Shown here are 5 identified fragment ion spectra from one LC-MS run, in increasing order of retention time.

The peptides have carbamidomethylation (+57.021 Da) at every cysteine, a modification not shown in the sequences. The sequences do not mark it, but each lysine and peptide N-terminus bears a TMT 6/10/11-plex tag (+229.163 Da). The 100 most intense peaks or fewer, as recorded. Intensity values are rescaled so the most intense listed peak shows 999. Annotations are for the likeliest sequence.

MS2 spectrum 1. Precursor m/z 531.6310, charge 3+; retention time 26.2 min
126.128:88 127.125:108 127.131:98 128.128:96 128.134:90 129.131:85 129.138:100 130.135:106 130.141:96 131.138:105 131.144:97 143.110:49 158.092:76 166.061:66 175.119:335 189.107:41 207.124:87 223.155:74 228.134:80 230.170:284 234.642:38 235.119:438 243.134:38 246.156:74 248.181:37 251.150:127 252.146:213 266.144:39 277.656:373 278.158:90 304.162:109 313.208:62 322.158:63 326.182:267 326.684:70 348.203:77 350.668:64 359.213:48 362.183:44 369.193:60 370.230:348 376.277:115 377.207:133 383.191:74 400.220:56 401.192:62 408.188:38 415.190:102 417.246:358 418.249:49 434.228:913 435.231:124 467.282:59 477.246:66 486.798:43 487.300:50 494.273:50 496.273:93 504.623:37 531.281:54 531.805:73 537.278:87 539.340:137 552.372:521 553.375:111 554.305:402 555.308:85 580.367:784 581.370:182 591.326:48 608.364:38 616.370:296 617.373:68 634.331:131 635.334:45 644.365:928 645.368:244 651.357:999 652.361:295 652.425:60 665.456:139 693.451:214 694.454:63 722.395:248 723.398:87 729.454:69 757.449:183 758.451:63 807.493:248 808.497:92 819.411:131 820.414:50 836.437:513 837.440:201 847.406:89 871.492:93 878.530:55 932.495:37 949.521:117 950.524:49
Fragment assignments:
  175.119 y1 +R
  304.162 y2 +E
  417.246 y3 +L
  554.305 y4 +H
  277.656 y4^2+
  651.357 y5 +P
  326.182 y5^2+
  722.395 y6 +A
  836.437 y7 +N
  949.521 y8 +I
  377.207 b1 +M[+15.9949]
  434.228 b2 +G
  644.365 b4 +PL
  757.449 b5 +I
  871.492 b6 +N
  158.092 y1-17
  400.220 y3-17
  537.278 y4-17
  634.331 y5-17
  819.411 y7-17
  932.495 y8-17
  370.230 b2-64
  467.282 b3-64
  580.367 b4-64
  693.451 b5-64
  807.493 b6-64
  878.530 b7-64
  616.370 a4
  729.454 a5
  207.124 int. PH-28
  223.155 int. HL-28
  228.134 int. IN
  235.119 int. PH
  243.134 int. LE
  251.150 int. HL
  348.203 int. PHL
  477.246 int. PHLE
  230.170 tag ion
  126.128 reporter ion
  127.125 reporter ion
  127.131 reporter ion
  128.128 reporter ion
  128.134 reporter ion
  129.131 reporter ion
  129.138 reporter ion
  130.135 reporter ion
  130.141 reporter ion
  131.138 reporter ion
  131.144 reporter ion
  278.158 y4^2+ isotope
  326.684 y5^2+ isotope
  418.249 y3 isotope
  435.231 b2 isotope
  555.308 y4 isotope
  581.370 b4-64 isotope
  617.373 a4 isotope
  635.334 y5-17 isotope
  645.368 b4 isotope
  652.361 y5 isotope
  694.454 b5-64 isotope
  723.398 y6 isotope
  758.451 b5 isotope
  808.497 b6-64 isotope
  820.414 y7-17 isotope
  837.440 y7 isotope
  950.524 y8 isotope
Rank 1: M[+15.9949]GPLINAPHLER
ID confidence: 99%
Precursor error: +0.3 ppm | Intensity explained: 82% | Organism: Rattus norvegicus | Measured neutral mass: 1591.871 Da

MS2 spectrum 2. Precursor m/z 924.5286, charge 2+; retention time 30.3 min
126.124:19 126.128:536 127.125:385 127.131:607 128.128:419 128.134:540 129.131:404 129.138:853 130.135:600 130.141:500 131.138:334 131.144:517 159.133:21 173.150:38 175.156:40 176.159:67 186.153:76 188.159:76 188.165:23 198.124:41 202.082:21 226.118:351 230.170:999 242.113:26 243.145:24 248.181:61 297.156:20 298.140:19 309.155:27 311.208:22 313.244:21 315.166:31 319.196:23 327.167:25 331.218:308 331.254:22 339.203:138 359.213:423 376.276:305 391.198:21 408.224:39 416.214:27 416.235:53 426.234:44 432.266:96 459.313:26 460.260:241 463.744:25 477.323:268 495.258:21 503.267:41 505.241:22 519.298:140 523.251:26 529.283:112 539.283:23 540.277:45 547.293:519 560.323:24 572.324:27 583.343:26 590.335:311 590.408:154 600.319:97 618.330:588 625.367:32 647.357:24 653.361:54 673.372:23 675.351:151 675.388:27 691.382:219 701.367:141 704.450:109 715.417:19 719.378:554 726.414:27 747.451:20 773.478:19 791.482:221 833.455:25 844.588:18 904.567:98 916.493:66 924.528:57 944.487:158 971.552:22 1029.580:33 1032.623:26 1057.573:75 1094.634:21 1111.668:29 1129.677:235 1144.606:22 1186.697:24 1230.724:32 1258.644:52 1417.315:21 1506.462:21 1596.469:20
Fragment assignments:
  376.276 y1 +K
  477.323 y2 +T
  590.408 y3 +L
  704.450 y4 +N
  791.482 y5 +S
  904.567 y6 +I
  1032.623 y7 +Q
  1129.677 y8 +P
  1230.724 y9 +T
  359.213 b1 +E
  460.260 b2 +T
  547.293 b3 +S
  618.330 b4 +A
  719.378 b5 +T
  944.487 b7 +PQ
  1057.573 b8 +I
  1144.606 b9 +S
  1258.644 b10 +N
  459.313 y2-18
  773.478 y5-18
  1111.668 y8-18
  529.283 b3-18
  600.319 b4-18
  701.367 b5-18
  331.218 a1
  432.266 a2
  519.298 a3
  590.335 a4
  691.382 a5
  916.493 a7
  1029.580 a8
  924.528 precursor^2+
  198.124 int. PQ-28
  202.082 int. SN
  226.118 int. PQ
  297.156 int. ISN-18
  309.155 int. TPQ-18
  315.166 int. ISN
  327.167 int. TPQ
  339.203 int. PQI
  416.214 int. SNLT
  426.234 int. PQIS
  540.277 int. PQISN
  653.361 int. PQISNL
  230.170 tag ion
  126.124 reporter ion
  126.128 reporter ion
  127.125 reporter ion
  127.131 reporter ion
  128.128 reporter ion
  128.134 reporter ion
  129.131 reporter ion
  129.138 reporter ion
  130.135 reporter ion
  130.141 reporter ion
  131.138 reporter ion
  131.144 reporter ion
Rank 1: ETSATPQISNLTK
ID confidence: 99%
Precursor error: +1.1 ppm | Intensity explained: 90% | Measured neutral mass: 1847.043 Da

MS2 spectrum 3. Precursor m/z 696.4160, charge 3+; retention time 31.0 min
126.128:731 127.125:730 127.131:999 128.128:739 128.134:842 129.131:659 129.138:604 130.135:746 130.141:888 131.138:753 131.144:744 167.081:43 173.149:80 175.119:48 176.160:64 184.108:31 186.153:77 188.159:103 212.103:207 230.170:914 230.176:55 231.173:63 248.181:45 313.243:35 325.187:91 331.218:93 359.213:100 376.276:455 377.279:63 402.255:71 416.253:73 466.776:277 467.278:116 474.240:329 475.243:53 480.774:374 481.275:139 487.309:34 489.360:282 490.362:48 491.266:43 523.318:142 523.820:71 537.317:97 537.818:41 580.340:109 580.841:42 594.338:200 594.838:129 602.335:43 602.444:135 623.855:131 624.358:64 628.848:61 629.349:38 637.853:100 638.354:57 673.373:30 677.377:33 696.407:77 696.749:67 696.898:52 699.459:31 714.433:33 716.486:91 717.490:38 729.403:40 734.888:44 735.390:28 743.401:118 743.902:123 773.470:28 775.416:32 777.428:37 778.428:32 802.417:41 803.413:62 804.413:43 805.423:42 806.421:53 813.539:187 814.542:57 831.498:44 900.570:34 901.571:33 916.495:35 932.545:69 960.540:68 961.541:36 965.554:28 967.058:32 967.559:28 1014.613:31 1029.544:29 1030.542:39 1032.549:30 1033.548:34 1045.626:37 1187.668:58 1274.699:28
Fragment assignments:
  376.276 y1 +K
  489.360 y2 +L
  602.444 y3 +L
  716.486 y4 +N
  813.539 y5 +P
  900.570 y6 +S
  1014.613 y7 +N
  359.213 b1 +E
  474.240 b2 +D
  831.498 b3 +K
  416.253 b3^2+
  960.540 b4 +E
  480.774 b4^2+
  537.317 b5^2+ +I
  1187.668 b6 +N
  594.338 b6^2+
  1274.699 b7 +S
  637.853 b7^2+
  743.401 b9^2+ +PN
  699.459 y4-17
  628.848 b7-18^2+
  677.377 b8-18^2+
  734.888 b9-17^2+
  331.218 a1
  932.545 a4
  184.108 int. PN-28
  212.103 int. PN
  325.187 int. PNL
  487.309 int. KE
  602.335 int. DKE
  714.433 int. KEIN
  230.170 tag ion
  126.128 reporter ion
  127.125 reporter ion
  127.131 reporter ion
  128.128 reporter ion
  128.134 reporter ion
  129.131 reporter ion
  129.138 reporter ion
  130.135 reporter ion
  130.141 reporter ion
  131.138 reporter ion
  131.144 reporter ion
  231.173 tag ion isotope
  377.279 y1 isotope
  475.243 b2 isotope
  481.275 b4^2+ isotope
  490.362 y2 isotope
  537.818 b5^2+ isotope
  594.838 b6^2+ isotope
  629.349 b7-18^2+ isotope
  638.354 b7^2+ isotope
  717.490 y4 isotope
  735.390 b9-17^2+ isotope
  743.902 b9^2+ isotope
  814.542 y5 isotope
  901.571 y6 isotope
  961.541 b4 isotope
Rank 1: EDKEINSPNLLK
ID confidence: 99%
Precursor error: +0.9 ppm | Intensity explained: 84% | Measured neutral mass: 2086.226 Da

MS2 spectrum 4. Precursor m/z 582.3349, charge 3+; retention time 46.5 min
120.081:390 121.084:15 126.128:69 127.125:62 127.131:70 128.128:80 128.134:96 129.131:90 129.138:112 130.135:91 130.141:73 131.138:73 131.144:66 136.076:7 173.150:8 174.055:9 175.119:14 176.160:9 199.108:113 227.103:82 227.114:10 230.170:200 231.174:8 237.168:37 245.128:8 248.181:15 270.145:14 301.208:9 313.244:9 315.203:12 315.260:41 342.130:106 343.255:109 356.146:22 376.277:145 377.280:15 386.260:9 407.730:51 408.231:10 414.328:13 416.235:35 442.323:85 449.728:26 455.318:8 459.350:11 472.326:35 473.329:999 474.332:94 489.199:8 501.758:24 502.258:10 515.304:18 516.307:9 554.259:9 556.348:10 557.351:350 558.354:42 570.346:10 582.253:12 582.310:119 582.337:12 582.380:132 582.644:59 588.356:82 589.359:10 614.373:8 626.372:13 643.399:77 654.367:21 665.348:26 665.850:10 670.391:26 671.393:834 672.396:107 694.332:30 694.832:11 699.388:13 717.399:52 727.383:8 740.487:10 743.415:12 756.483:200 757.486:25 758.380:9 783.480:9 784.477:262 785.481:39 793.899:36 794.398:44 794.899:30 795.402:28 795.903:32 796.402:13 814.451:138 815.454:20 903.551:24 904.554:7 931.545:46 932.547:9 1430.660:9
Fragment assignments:
  376.277 y1 +K
  473.329 y2 +P
  237.168 y2^2+
  588.356 y3 +D
  717.399 y4 +E
  814.451 y5 +P
  407.730 y5^2+
  343.255 b1 +L
  442.323 b2 +V
  557.351 b3 +D
  671.393 b4 +N
  784.477 b5 +I
  931.545 b6 +F
  455.318 y2-18
  570.346 y3-18
  699.388 y4-18
  654.367 b4-17
  315.260 a1
  414.328 a2
  643.399 a4
  756.483 a5
  903.551 a6
  582.337 precursor^3+
  199.108 int. PE-28
  227.103 int. PE
  245.128 int. FP
  342.130 int. PED
  489.199 int. FPED
  120.081 imm. F
  230.170 tag ion
  126.128 reporter ion
  127.125 reporter ion
  127.131 reporter ion
  128.128 reporter ion
  128.134 reporter ion
  129.131 reporter ion
  129.138 reporter ion
  130.135 reporter ion
  130.141 reporter ion
  131.138 reporter ion
  131.144 reporter ion
  121.084 imm. F isotope
  231.174 tag ion isotope
  377.280 y1 isotope
  408.231 y5^2+ isotope
  474.332 y2 isotope
  558.354 b3 isotope
  589.359 y3 isotope
  672.396 b4 isotope
  757.486 a5 isotope
  785.481 b5 isotope
  815.454 y5 isotope
  904.554 a6 isotope
  932.547 b6 isotope
Rank 1: LVDNIFPEDPK
ID confidence: 99%
Precursor error: +0.9 ppm | Intensity explained: 85% | Organism: Rattus norvegicus | Measured neutral mass: 1743.983 Da

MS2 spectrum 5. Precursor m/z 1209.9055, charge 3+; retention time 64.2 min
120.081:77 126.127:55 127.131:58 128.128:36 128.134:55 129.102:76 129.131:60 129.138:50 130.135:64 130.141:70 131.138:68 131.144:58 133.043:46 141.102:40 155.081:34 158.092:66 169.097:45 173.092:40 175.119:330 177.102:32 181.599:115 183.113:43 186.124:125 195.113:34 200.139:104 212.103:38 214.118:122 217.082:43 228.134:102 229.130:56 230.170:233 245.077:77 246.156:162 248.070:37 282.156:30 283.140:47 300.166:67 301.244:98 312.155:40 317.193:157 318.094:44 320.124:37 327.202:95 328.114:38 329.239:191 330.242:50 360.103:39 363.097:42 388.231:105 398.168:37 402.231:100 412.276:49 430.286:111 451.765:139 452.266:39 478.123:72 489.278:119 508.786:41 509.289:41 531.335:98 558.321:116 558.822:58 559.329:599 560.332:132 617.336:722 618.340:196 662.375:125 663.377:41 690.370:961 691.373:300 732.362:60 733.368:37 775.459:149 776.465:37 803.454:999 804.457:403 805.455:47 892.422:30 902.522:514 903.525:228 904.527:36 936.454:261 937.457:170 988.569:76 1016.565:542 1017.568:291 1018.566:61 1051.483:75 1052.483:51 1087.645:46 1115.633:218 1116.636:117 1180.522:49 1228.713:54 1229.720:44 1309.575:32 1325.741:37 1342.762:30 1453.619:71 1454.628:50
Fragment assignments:
  175.119 y1 +R
  246.156 y2 +A
  317.193 y3 +A
  388.231 y4 +A
  489.278 y5 +T
  617.336 y7 +GA
  732.362 y8 +D
  936.454 y10 +GF
  1051.483 y11 +D
  1180.522 y12 +E
  1309.575 y13 +E
  1453.619 y15 +GS
  329.239 b1 +V
  430.286 b2 +T
  559.329 b3 +E
  690.370 b4 +M
  803.454 b5 +L
  902.522 b6 +V
  1016.565 b7 +N
  1115.633 b8 +V
  1228.713 b9 +L
  1342.762 b10 +N
  158.092 y1-17
  229.130 y2-17
  300.166 y3-17
  412.276 b2-18
  1325.741 b10-17
  301.244 a1
  531.335 a3
  662.375 a4
  775.459 a5
  988.569 a7
  1087.645 a8
  155.081 int. AT-18
  173.092 int. AT
  186.124 int. VN-28
  200.139 int. LN-28
  214.118 int. VN
  217.082 int. SE
  228.134 int. LN
  245.077 int. DE
  248.070 int. CS
  318.094 int. SDD
  320.124 int. DGF
  327.202 int. LVN
  360.103 int. DDE
  363.097 int. CSD
  478.123 int. CSDD
  120.081 imm. F
  133.043 imm. C(cam)
  230.170 tag ion
  126.127 reporter ion
  127.131 reporter ion
  128.128 reporter ion
  128.134 reporter ion
  129.131 reporter ion
  129.138 reporter ion
  130.135 reporter ion
  130.141 reporter ion
  131.138 reporter ion
  131.144 reporter ion
  330.242 b1 isotope
  560.332 b3 isotope
  618.340 y7 isotope
  663.377 a4 isotope
  691.373 b4 isotope
  733.368 y8 isotope
  776.465 a5 isotope
  804.457 b5 isotope
  805.455 b5 2nd isotope
  903.525 b6 isotope
  904.527 b6 2nd isotope
  937.457 y10 isotope
  1017.568 b7 isotope
  1018.566 b7 2nd isotope
  1052.483 y11 isotope
  1116.636 b8 isotope
  1229.720 b9 isotope
  1454.628 y15 isotope
Rank 1: VTEMLVNVLNICSDDELGSEEDGFDGATAAAR
ID confidence: 99%
Precursor error: +0.8 ppm | Intensity explained: 91% | Organism: Rattus norvegicus | Measured neutral mass: 3626.695 Da

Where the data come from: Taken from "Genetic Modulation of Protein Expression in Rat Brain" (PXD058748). Species sampled: Rattus norvegicus. Experimental condition: material: whole brain. Proteins were digested with trypsin. Acquisition: HCD on Orbitrap Fusion.